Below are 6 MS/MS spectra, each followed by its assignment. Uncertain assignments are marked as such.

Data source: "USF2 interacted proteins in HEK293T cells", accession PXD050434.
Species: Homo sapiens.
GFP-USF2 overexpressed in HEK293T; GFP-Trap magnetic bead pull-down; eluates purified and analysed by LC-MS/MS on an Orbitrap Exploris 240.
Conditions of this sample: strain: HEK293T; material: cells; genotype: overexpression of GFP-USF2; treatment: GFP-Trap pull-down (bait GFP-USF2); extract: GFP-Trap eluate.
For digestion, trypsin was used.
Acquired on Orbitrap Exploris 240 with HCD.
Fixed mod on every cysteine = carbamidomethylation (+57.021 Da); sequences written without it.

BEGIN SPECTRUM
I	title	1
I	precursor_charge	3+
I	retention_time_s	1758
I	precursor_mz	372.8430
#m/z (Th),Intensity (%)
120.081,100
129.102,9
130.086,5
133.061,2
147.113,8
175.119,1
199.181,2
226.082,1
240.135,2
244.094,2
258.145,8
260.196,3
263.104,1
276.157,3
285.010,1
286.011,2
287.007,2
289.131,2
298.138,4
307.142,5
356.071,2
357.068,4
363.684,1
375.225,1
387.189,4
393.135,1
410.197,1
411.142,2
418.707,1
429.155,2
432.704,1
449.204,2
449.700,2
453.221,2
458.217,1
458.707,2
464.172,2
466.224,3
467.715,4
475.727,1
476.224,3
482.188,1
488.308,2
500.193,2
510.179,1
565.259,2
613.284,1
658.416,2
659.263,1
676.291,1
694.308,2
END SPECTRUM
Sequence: FDQLLAEEK and an aluminium ion in place of three protons (+23.958 Da), position not fixed by the fragments (prob. 90%)
Matched peaks: y1 (147.11), y2 (276.16), y3 (429.16), y4 (500.19), y5 (613.28), y5^2 (307.14), y6^2 (363.68), b2 (263.10), y1-H2O (129.10), y1-NH3 (130.09), y2-H2O (258.15), y3-H2O (411.14), y4-H2O (482.19), y5-H2O^2 (298.14), y7-H2O^2 (418.71), y8-H2O^2 (476.22), int. DQ (244.09), F immonium (120.08)

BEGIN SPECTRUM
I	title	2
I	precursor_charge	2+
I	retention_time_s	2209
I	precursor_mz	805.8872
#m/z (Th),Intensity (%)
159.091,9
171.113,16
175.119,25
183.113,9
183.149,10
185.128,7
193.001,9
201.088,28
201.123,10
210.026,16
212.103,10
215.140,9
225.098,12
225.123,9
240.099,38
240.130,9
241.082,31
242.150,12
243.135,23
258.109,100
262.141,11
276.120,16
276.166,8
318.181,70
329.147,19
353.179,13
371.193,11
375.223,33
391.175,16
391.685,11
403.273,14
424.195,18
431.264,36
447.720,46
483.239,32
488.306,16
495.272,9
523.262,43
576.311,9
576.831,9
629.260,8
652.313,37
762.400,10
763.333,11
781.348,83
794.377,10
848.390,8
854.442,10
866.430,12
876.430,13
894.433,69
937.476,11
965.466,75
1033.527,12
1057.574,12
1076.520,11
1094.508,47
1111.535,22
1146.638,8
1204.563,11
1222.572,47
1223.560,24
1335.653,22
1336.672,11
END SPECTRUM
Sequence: HSQAVEELAEQLEQ (prob. 99%)
Matched peaks: y2 (276.12), b2 (225.10), b4 (424.20), b5 (523.26), b6 (652.31), b7 (781.35), b7^2 (391.18), b8 (894.43), b8^2 (447.72), b9 (965.47), b9^2 (483.24), b10 (1094.51), b11 (1222.57), b12 (1335.65), y2-H2O (258.11), y3-H2O (371.19), b7-H2O (763.33), b8-H2O (876.43), b11-H2O (1204.56), a5 (495.27), a9 (937.48), int. AV (171.11), int. LA (185.13), int. AE (201.09), int. EL-CO (215.14), int. EL-H2O (225.12), int. QL (242.15), int. EL (243.14), int. AEQ (329.15)

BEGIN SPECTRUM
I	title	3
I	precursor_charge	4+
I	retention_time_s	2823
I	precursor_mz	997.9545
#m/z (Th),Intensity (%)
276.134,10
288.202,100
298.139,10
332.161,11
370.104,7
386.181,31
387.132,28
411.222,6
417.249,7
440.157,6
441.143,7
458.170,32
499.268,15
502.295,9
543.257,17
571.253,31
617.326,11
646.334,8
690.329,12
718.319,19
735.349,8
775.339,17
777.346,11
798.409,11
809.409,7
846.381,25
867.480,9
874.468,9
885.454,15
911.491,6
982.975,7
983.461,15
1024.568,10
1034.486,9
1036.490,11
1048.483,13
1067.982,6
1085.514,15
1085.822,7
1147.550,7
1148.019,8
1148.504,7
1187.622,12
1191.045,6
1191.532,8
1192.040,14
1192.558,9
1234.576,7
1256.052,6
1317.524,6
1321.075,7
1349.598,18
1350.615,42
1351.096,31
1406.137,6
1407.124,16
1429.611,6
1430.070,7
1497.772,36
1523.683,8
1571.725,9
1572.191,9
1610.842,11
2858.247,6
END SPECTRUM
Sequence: CPEALFQPSFLGMESCGIHETTFN(-17.03)SIM(+15.99)KCDVDIR (prob. 35%)
Matched peaks: y2 (288.20), y4 (502.30), y5 (617.33), y6 (777.35), y11 (1349.60), y18^2 (1067.98), y19^2 (1148.02), y20^2 (1191.53), y21^2 (1256.05), y26^2 (1523.68), y27^2 (1572.19), y27^3 (1048.48), b3 (387.13), b4 (458.17), b5 (571.25), b6 (718.32), b7 (846.38), y8-H2O (1034.49), y9-H2O (1147.55), y10-H2O (1234.58), b4-H2O (440.16), a5 (543.26), a6 (690.33), int. FQ (276.13), int. PEA (298.14), int. PSF (332.16), int. PEAL (411.22), y20^2 isotope (1192.04)

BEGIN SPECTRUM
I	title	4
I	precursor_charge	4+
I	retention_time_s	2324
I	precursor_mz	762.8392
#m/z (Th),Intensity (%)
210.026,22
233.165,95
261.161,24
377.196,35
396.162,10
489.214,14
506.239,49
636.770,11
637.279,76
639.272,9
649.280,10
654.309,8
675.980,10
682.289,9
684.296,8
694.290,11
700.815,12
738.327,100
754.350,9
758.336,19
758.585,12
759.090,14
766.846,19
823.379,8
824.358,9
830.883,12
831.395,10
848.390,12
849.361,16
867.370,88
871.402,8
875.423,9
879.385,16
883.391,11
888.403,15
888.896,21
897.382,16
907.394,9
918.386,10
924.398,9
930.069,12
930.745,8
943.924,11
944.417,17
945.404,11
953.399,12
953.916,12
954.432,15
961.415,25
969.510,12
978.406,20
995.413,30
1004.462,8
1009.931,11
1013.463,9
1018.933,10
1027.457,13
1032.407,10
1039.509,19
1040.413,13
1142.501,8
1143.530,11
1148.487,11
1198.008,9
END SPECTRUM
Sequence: FLSNGHVTIPGQQDKDMFQETMEAMR with a calcium ion in place of two protons (+37.947 Da); the site is not settled (prob. 40%)
Matched peaks: y3 (377.20), y4 (506.24), y5 (637.28), y6 (738.33), y7 (867.37), y8 (995.41), y9 (1142.50), y17^2 (1040.41), y24^3 (930.07), b2 (261.16), b9 (969.51), b14^2 (766.85), b15^2 (830.88), b16^2 (888.40), b17^2 (953.92), b18^2 (1027.46), y4-NH3 (489.21), y7-H2O (849.36), y8-NH3 (978.41), b16-H2O^2 (879.39), b17-NH3^2 (945.40), b18-NH3^2 (1018.93), b21-NH3^2 (1198.01), a2 (233.17), parent-H2O^4 (758.34), parent-NH3^4 (758.59), int. SNGH (396.16)

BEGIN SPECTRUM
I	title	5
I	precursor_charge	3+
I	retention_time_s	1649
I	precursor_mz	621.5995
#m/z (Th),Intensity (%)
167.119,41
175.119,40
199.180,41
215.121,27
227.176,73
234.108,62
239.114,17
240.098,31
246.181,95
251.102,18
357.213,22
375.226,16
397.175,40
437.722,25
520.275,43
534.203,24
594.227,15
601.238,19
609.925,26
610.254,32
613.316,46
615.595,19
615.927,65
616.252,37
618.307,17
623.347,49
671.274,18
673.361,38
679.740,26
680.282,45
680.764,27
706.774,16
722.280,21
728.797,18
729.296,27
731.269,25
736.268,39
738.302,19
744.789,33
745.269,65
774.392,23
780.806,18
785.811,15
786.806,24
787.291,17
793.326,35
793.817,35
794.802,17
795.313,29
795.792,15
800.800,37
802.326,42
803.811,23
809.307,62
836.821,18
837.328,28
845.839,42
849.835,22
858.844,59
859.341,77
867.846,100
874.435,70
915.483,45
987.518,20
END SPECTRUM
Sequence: no peptide assigned

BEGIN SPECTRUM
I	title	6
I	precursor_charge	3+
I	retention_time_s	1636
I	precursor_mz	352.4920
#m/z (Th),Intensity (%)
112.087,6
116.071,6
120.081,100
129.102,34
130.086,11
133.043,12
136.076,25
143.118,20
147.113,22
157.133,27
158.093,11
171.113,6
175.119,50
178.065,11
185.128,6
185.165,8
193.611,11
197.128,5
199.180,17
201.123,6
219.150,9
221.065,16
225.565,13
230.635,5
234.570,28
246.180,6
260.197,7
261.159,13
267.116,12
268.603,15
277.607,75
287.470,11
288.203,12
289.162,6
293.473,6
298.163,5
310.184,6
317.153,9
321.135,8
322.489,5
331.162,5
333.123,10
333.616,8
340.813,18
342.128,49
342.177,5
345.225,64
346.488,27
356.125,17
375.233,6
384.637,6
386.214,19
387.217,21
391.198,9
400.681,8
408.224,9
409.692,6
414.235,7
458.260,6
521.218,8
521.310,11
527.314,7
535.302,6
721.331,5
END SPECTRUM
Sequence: CNGVLEGIR plus a calcium ion in place of two protons (+37.947 Da), site not determined (prob. 90%)
Matched peaks: y1 (175.12), y2 (288.20), y3 (345.23), y7^2 (391.20), y1-NH3 (158.09), a1 (133.04), parent-H2O^3 (346.49), R-NH3 immonium (112.09)